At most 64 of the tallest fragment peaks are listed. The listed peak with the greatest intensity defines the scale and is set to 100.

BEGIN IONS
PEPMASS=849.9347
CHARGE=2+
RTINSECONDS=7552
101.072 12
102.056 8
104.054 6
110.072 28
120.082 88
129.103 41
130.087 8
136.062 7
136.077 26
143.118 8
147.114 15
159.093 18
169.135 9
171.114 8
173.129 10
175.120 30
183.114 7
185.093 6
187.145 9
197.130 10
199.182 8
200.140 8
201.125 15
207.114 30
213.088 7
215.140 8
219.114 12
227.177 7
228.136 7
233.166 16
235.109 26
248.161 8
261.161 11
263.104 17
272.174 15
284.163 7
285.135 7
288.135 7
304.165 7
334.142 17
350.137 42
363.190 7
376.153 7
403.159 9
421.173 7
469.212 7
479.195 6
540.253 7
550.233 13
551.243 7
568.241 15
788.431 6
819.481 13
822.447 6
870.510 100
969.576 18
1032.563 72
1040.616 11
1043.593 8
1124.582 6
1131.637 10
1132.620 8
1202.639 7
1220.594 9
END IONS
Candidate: FLSNEIQDYLIDTK
P(correct): 90%
Modified residues: none | Elemental formula: C77H119N17O26 | Calculated monoisotopic mass: 1697.8512 Da | Precursor mass error: +2.1 ppm | Bonds covered: 4 of 13 | Protein match: Actin-related protein 4 (ARP4, Q5AC48) | Taxon: Candida albicans | Stretches of unproven order: F1-L2, S3-I11
Peak identities: y1 at 147.114, y2 at 248.161, y3 at 363.190, b2 at 261.161, y1-18 at 129.103, y1-17 at 130.087, y10-17 at 1220.594, a2 at 233.166, Q immonium at 101.072, E immonium at 102.056, F immonium at 120.082, Y immonium at 136.077

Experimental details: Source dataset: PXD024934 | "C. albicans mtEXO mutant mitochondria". This sample is of Candida albicans origin. Conditions of this sample: material: isolated mitochondria; extract: FASP trypsin digest. Protease used: trypsin. Peptides were fragmented with HCD and the spectra were recorded on LTQ Orbitrap Elite.